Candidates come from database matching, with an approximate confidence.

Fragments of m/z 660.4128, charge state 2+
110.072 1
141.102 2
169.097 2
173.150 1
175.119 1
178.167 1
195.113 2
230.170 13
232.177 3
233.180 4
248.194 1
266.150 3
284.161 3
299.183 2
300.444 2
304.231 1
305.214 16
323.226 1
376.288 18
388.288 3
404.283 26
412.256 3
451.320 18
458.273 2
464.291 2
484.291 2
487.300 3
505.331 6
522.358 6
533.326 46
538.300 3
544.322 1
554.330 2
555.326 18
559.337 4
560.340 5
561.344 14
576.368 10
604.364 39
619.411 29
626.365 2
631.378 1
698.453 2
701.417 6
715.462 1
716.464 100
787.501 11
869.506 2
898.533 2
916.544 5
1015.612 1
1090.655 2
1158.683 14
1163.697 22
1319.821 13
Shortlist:
1. [TMTpro]-VEAPPAK[TMTpro], probability 0.99
Formula: C48[13C]14H104N10[15N]4O16
Monoisotopic mass: 1318.8106 Da
Precursor error: +0.4 ppm
Matched intensity: 72%
Bonds covered: 6 of 6
Protein: Titin (TTN, Q8WZ42)
Observed mass: 1318.811 Da
Fragment annotation: int(AP-CO) at 141.102; int(AP) at 169.097; int(PP) at 195.113; int(APP) at 266.150; intact tag at 305.214; a1 at 376.288; b1 at 404.283; y1 at 451.320; a2 at 505.331; y2 at 522.358; b2 at 533.326; a3 at 576.368; b3 at 604.364; y3 at 619.411; y4-H2O at 698.453; b4 at 701.417; y4 at 716.464; y5 at 787.501; b6 at 869.506; y6-H2O at 898.533; y6 at 916.544; prec at 1319.821

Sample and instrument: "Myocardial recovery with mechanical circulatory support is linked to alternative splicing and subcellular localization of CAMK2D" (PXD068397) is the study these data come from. Biological source: Homo sapiens. The enzyme used for digestion was trypsin. Acquisition instrument: Q Exactive HF-X. Peaks come from MaxQuant's processed lists, in which most multiply charged fragments are given as 1+.